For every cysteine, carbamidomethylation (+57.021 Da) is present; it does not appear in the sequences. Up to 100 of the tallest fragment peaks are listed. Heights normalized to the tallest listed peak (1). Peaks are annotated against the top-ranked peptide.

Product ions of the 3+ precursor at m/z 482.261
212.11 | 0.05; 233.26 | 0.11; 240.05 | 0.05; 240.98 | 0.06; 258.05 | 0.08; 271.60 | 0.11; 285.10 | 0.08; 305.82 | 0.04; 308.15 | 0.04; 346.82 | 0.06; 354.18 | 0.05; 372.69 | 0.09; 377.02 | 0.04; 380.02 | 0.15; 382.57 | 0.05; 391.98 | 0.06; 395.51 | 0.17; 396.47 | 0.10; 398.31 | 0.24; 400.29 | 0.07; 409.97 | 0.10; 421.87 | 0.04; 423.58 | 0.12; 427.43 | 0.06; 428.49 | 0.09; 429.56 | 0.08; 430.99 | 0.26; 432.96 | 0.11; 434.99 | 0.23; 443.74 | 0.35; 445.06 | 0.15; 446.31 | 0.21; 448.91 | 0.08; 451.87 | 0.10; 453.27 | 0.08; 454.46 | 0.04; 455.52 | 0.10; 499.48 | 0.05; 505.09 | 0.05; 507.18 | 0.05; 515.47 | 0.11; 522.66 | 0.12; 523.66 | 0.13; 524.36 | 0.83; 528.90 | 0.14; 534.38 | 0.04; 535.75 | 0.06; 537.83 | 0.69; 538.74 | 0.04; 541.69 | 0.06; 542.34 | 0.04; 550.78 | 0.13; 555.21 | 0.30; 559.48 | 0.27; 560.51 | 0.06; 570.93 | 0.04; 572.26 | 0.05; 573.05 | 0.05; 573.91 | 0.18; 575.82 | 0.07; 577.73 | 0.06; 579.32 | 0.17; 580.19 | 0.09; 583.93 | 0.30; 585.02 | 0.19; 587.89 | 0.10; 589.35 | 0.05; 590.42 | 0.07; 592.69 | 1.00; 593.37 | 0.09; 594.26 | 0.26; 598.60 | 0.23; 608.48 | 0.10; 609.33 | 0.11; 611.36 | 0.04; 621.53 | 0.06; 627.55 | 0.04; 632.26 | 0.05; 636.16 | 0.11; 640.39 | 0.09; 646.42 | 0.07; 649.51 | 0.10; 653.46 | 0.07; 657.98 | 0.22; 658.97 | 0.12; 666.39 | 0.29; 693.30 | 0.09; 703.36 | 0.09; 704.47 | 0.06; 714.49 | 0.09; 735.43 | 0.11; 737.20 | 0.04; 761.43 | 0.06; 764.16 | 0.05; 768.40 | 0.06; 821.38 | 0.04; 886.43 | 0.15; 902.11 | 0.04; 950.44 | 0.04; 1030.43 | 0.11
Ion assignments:
- 233.26: a2
- 398.31: b3
- 443.74: b7^2
- 446.31: y4
- 524.36: y9^2
- 559.48: y5
- 560.51: y5+i
- 592.69: y10^2
- 609.33: b5
- 666.39: y11^2
- 886.43: b7
- 950.44: y8
Best hit: LFHPNYNINGKK [high, 99%]
PTMs: none
Calculated monoisotopic mass: 1443.7623 Da
Matched intensity: 29%
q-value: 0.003
Measured neutral mass: 1443.761 Da
Termini: one end was not made by the enzyme
Residues the ladder does not order: Y6-N7, N9-K12

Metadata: Sample: Homo sapiens. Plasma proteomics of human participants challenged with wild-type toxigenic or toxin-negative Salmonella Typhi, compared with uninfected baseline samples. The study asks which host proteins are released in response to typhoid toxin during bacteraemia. Sample conditions: material: blood plasma, immunodepleted of 14 abundant proteins. Protease used: trypsin. MS instrument: LTQ Orbitrap Elite | fragmentation: CID. Fragments were measured at unit resolution, so match them within 0.5 m/z.